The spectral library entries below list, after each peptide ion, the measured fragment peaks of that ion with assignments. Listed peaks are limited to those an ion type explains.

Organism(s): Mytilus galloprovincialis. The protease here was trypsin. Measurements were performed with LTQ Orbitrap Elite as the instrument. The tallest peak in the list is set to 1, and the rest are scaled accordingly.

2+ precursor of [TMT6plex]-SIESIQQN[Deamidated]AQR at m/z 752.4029
    175.119	0.326 <y1>
    200.103	0.060 <internal AQ>
    230.170	0.401 <tag ion>
    286.151	0.090 <y2-NH3>
    289.207	0.107 <a1>
    317.202	0.276 <b1>
    357.189	0.071 <y3-NH3>
    374.214	1.000 <y3>
    402.292	0.108 <a2>
    430.286	0.105 <b2>
    471.231	0.064 <y4-H2O>
    472.214	0.067 <y4-NH3>
    489.242	0.190 <y4>
    531.334	0.077 <a3>
    559.329	0.273 <b3>
    618.368	0.088 <a4>
    628.350	0.095 <b4-H2O>
    646.362	0.429 <b4>
    731.449	0.121 <a5>
    759.445	0.141 <b5>
    887.505	0.093 <b6>
    945.468	0.087 <y8>
    1130.586	0.090 <b8>
Probability correct: 0.99

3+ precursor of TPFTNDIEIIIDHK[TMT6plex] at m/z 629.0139
    110.071	0.175 <imm. H>
    120.081	0.566 <imm. F>
    171.113	0.580 <a2>
    199.108	0.228 <b2>
    217.133	0.440 <internal PF-CO>
    230.077	0.218 <internal ND>
    230.170	0.729 <tag ion>
    245.128	0.229 <internal PF>
    253.092	0.114 <internal DH>
    257.171	0.138 <y2²⁺>
    328.166	0.142 <b3-H2O>
    331.125	0.396 <internal TND>
    343.161	0.237 <internal NDI>
    346.176	0.155 <b3>
    376.276	0.933 <y1>
    472.204	0.122 <internal NDIE>
    478.194	0.165 <internal FTND>
    513.335	1.000 <y2>
    575.246	0.130 <internal PFTND>
    658.280	0.126 <b6-H2O>
    676.289	0.162 <b6>
    741.445	0.441 <y4>
    854.524	0.267 <y5>
    967.608	0.177 <y6>
Probability correct: 0.99

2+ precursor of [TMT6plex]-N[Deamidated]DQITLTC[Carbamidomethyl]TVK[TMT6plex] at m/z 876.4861
    230.170	1.000 <tag ion>
    345.197	0.698 <b1>
    376.276	0.454 <y1>
    460.225	0.513 <b2>
    475.345	0.120 <y2>
    560.288	0.181 <a3>
    576.392	0.161 <y3>
    588.283	0.492 <b3>
    673.373	0.299 <a4>
    701.367	0.271 <b4>
    736.423	0.182 <y4>
    774.421	0.075 <a5>
    784.406	0.122 <b5-H2O>
    802.417	0.325 <b5>
    837.471	0.236 <y5>
    887.504	0.097 <a6>
    915.499	0.146 <b6>
    950.555	0.117 <y6>
    1016.548	0.093 <b7>
    1051.603	0.138 <y7>
    1164.678	0.054 <y8>
    1176.570	0.050 <b8>
    1407.776	0.072 <y10>
Probability correct: 0.99

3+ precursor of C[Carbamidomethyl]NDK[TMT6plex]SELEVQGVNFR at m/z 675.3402
    133.043	0.313 <a1>
    175.119	0.203 <y1>
    230.170	1.000 <tag ion>
    258.054	0.078 <b2-NH3>
    275.081	0.117 <b2>
    285.155	0.116 <internal VQG>
    305.161	0.097 <y2-NH3>
    390.107	0.088 <b3>
    419.204	0.095 <y3-NH3>
    436.229	0.082 <y3>
    574.339	0.079 <internal K[TMT6plex]SE>
    592.319	0.343 <y5>
    703.351	0.116 <y6-NH3>
    720.379	0.469 <y6>
    819.446	0.375 <y7>
    930.481	0.104 <y8-H2O>
    935.446	0.076 <a6>
    948.490	0.284 <y8>
    963.438	0.107 <b6>
    1061.571	0.090 <y9>
Probability correct: 0.99

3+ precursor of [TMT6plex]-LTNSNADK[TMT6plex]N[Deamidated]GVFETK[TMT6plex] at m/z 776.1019
    120.081	0.037 <imm. F>
    230.170	1.000 <tag ion>
    315.260	0.143 <a1>
    343.255	0.111 <b1>
    376.276	0.133 <y1>
    444.302	0.073 <b2>
    477.323	0.143 <y2>
    558.344	0.044 <b3>
    606.368	0.045 <y3>
    617.380	0.034 <a4>
    645.373	0.038 <b4>
    691.405	0.034 <y8²⁺>
    753.434	0.078 <y4>
    759.418	0.069 <b5>
    909.526	0.357 <y6>
    945.485	0.185 <b7>
    1024.549	0.094 <y7>
    1417.771	0.114 <b9>
Probability correct: 0.99